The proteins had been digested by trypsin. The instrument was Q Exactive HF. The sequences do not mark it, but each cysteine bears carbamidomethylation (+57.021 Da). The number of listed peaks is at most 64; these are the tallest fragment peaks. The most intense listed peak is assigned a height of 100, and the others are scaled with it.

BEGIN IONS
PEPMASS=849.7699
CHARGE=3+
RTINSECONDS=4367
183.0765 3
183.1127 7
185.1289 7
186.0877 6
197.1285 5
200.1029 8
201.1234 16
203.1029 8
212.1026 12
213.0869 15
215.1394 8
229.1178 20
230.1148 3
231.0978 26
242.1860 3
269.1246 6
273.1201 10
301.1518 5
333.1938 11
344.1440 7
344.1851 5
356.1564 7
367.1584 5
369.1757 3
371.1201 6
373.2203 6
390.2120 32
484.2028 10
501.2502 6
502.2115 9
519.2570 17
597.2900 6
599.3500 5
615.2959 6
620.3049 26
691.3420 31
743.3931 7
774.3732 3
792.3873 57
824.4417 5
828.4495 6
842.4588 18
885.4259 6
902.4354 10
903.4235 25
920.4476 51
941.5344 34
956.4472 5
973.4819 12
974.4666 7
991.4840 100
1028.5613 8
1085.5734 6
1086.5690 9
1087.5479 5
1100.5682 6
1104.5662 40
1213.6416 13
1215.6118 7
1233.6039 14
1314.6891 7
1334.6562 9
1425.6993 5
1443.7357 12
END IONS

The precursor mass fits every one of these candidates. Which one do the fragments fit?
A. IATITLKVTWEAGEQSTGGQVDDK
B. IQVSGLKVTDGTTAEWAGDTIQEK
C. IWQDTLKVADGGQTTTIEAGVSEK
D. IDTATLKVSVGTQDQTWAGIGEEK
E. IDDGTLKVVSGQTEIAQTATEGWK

Answer: E
Ion types: b and y; matched: 1 for A, 0 for B, 0 for C, 2 for D and 23 for E.

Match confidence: 99%
Labelled peaks: 185.1289 [int. IA], 186.0877 [int. GQ], 197.1285 [int. TL-18], 200.1029 [int. AQ], 201.1234 [a2], 203.1029 [int. TE-28], 212.1026 [int. QT-18], 213.0869 [int. TE-18], 215.1394 [int. TL], 229.1178 [b2], 230.1148 [int. QT], 231.0978 [int. TE], 242.1860 [int. LK], 273.1201 [int. SGQ], 301.1518 [int. AQT], 333.1938 [y2], 344.1440 [b3], 390.2120 [y3], 484.2028 [b5-18], 501.2502 [y4-18], 502.2115 [b5], 519.2570 [y4], 597.2900 [b6-18], 615.2959 [b6], 620.3049 [y5], 691.3420 [y6], 743.3931 [b7], 774.3732 [y7-18], 792.3873 [y7], 824.4417 [b8-18], 842.4588 [b8], 902.4354 [y8-18], 903.4235 [y8-17], 920.4476 [y8], 941.5344 [b9], 973.4819 [y9-18], 974.4666 [y9-17], 991.4840 [y9], 1028.5613 [b10], 1085.5734 [b11], 1086.5690 [y10-18], 1087.5479 [y10-17], 1104.5662 [y10], 1213.6416 [b12], 1215.6118 [y11-18], 1233.6039 [y11], 1314.6891 [b13], 1334.6562 [y12], 1425.6993 [b14-18], 1443.7357 [b14]